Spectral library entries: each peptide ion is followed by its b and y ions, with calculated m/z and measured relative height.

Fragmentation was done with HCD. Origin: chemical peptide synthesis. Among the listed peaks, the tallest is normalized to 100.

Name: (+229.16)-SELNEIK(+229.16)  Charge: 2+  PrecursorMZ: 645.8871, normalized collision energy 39
317.202	36	b1
376.276	100	y1
446.245	80	b2
489.360	55	y2
559.329	36	b3
618.402	24	y3
673.372	38	b4
732.445	34	y4
802.414	76	b5
845.529	26	y5
915.498	33	b6
974.572	12	y6

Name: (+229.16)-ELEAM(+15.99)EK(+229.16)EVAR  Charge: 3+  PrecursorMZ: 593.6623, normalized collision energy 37
175.119	100	y1
246.156	12	y2
345.224	44	y3
359.213	48	b1
416.266	43	y5(2+)
472.297	28	b2
474.267	7	y4
480.787	22	y6(2+)
589.824	11	y8(2+)
601.339	73	b3
653.360	12	b7(2+)
654.345	7	y9(2+)
672.377	56	b4
710.887	13	y10(2+)
717.881	34	b8(2+)
767.415	17	b9(2+)
802.934	26	b10(2+)
819.412	3	b5
948.455	4	b6
960.568	4	y6

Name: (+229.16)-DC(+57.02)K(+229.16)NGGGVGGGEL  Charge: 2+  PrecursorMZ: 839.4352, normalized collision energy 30
318.166	1	y3
345.197	32	b1
432.209	4	y5
505.228	4	b2
531.277	2	y6
545.789	11	b6(2+)
574.300	28	b7(2+)
588.299	2	y7
623.834	63	b8(2+)
652.345	37	b9(2+)
680.856	32	b10(2+)
702.342	2	y9
709.367	33	b11(2+)
773.888	100	b12(2+)
862.486	3	b3
976.529	5	b4
1033.550	2	b5
1090.572	4	b6
1147.593	4	b7
1173.642	2	y11
1246.661	4	b8
1303.683	1	b9
1333.673	9	y12

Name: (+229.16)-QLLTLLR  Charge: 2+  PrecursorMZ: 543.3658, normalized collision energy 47
175.119	100	y1
288.203	9	y2
358.229	54	b1
401.287	7	y3
471.313	54	b2
502.335	8	y4
584.397	41	b3
615.419	8	y5
685.445	34	b4
728.503	10	y6
798.529	4	b5

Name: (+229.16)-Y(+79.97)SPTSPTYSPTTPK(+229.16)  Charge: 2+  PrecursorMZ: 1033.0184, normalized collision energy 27
376.276	10	y1
473.200	22	b1
473.328	100	y2
560.232	25	b2
574.376	18	y3
675.424	3	y4
753.406	5	y12(2+)
758.332	15	b4
772.477	61	y5
796.922	6	y13(2+)
845.364	24	b5
859.509	28	y6
1022.572	8	y7
1043.465	6	b7
1206.528	15	b8
1220.672	37	y9
1293.560	14	b9
1307.704	11	y10
1491.661	6	b11
1505.805	17	y12

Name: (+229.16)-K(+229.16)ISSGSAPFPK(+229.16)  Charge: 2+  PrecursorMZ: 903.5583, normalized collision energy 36
376.276	12	y1
473.328	100	y2
509.818	5	b6(2+)
545.337	9	b7(2+)
587.428	28	b1
593.863	3	b8(2+)
620.397	2	y3
667.398	10	b9(2+)
700.512	13	b2
717.450	36	y4
787.544	6	b3
788.487	6	y5
874.576	5	b4
875.519	3	y6
931.598	4	b5
932.540	5	y7
1018.630	21	b6
1089.667	39	b7
1106.604	11	y9
1186.720	4	b8
1219.688	9	y10
1333.788	27	b9

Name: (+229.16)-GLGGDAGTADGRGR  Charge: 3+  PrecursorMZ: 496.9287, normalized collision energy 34
175.119	5	y1
223.135	100	y4(2+)
232.140	4	y2
280.649	26	y5(2+)
287.192	3	b1
316.167	4	y6(2+)
366.691	4	y7(2+)
395.202	3	y8(2+)
400.276	4	b2
430.720	89	y9(2+)
445.263	7	y4
457.297	3	b3
514.319	5	b4
545.255	5	y12(2+)
560.290	7	y5
601.797	3	y13(2+)
629.346	62	b5
631.327	5	y6
657.834	6	b13(2+)
700.383	8	b6
757.404	12	b7
858.452	5	b8
929.489	3	b9
1044.516	15	b10

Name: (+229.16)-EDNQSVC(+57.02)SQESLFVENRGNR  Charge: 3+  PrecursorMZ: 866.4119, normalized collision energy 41
175.119	53	y1
251.646	5	y4(2+)
308.667	33	y5(2+)
346.183	37	y3
359.213	30	b1
422.723	5	y7(2+)
474.240	75	b2
496.257	10	y8(2+)
502.284	5	y4
588.283	51	b3
596.315	22	y10(2+)
616.327	14	y5
716.341	66	b4
768.382	6	y13(2+)
803.373	100	b5
844.438	5	y7
848.397	4	y14(2+)
897.931	7	y15(2+)
902.442	46	b6
941.447	5	y16(2+)
1062.472	31	b7
1406.606	5	b10

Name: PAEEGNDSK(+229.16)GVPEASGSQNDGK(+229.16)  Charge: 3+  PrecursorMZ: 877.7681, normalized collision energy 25
298.140	10	b3
433.297	30	y2
548.324	10	y3
579.285	10	b9(2+)
607.796	20	b10(2+)
657.330	100	b11(2+)
659.825	90	y11(2+)
662.367	20	y4
713.274	10	b7
770.378	20	b13(2+)
849.413	10	b15(2+)
877.458	20	y6
877.923	80	b16(2+)
934.479	20	y7
960.015	10	y15(2+)
1021.511	20	y8
1092.548	10	y9
1103.061	10	y18(2+)
1313.653	40	b11
1318.644	70	y11